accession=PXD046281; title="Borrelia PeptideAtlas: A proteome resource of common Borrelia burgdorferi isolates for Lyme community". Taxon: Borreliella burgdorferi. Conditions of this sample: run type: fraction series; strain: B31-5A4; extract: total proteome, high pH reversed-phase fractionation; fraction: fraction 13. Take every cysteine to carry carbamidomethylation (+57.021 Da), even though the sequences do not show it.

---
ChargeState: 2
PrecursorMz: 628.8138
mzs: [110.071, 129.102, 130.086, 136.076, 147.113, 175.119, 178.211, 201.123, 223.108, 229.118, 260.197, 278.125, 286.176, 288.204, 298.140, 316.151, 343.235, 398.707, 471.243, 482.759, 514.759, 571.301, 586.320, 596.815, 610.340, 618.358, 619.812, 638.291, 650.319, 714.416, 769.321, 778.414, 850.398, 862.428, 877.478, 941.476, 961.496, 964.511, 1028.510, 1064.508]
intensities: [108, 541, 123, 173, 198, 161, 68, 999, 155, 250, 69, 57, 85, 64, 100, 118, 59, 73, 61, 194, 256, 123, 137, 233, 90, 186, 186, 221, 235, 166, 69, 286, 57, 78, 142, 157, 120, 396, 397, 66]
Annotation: y1 (147.113) | y2 (260.197) | y5 (650.319) | y6 (778.414) | y7 (941.476) | y7^2 (471.243) | y8 (1028.510) | y8^2 (514.759) | y9^2 (571.301) | b2 (229.118) | b3 (316.151) | b7 (850.398) | y1-H2O (129.102) | y1-NH3 (130.086) | y3-CH4SO (343.235) | y5-CH4SO (586.320) | y6-CH4SO (714.416) | y7-CH4SO (877.478) | y8-CH4SO (964.511) | y8-CH4SO^2 (482.759) | b3-H2O (298.140) | a2 (201.123) | precursor-CH4SO^2 (596.815) | precursor-H2O^2 (619.812) | immonium Y (136.076)
Top candidate: DISYKNEM(+15.99)LK
Certainty: secure
Other contenders: n/a
Monoisotopic mass: 1255.6118 Da; Precursor error: +1.0 ppm; Residues the ladder does not order: N6-E7